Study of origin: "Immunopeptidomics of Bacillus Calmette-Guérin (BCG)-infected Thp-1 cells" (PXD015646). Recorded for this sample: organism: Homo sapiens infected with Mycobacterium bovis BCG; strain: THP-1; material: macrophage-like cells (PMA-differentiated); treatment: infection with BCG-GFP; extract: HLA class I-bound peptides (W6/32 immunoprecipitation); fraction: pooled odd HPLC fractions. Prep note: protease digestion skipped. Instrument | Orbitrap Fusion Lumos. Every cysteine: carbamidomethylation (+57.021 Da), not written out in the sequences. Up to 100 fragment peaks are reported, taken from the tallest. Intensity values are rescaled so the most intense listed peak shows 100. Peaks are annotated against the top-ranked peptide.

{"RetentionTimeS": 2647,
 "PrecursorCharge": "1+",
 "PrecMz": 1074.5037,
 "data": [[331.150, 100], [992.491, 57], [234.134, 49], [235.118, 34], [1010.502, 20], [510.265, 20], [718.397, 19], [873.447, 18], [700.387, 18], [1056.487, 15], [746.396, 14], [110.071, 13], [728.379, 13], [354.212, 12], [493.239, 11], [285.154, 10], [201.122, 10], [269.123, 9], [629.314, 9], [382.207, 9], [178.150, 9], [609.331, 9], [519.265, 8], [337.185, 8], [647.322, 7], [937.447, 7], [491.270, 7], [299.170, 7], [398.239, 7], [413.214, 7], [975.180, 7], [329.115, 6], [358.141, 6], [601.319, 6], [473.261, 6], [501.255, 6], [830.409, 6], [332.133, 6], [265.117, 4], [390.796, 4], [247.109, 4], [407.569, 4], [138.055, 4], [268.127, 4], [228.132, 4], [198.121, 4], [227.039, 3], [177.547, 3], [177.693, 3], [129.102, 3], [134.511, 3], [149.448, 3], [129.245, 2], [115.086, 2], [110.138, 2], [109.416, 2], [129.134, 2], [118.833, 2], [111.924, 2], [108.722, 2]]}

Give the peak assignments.
Imm-H 110.071
b2 235.118
y2-CH4SO 265.117
internal PNG 269.123
internal NGL 285.154
internal GLQ 299.170
y2 329.115
internal PNGL 382.207
internal GLQV 398.239
internal NGLQ 413.214
a5 491.270
b5-H2O 501.255
internal PNGLQ 510.265
b5 519.265
internal PNGLQV 609.331
b6-H2O 629.314
b6 647.322
a7 718.397
b7-H2O 728.379
b7 746.396
y8-CH4SO 873.447
y8 937.447
precursor-CH4SO 1010.502
precursor-H2O 1056.487

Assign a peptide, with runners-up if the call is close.
HPNGLQVM[Oxidation]Y
Confidence in the match: 0.99
Could also be: n/a

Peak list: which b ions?
b2, b5, b6 and b7.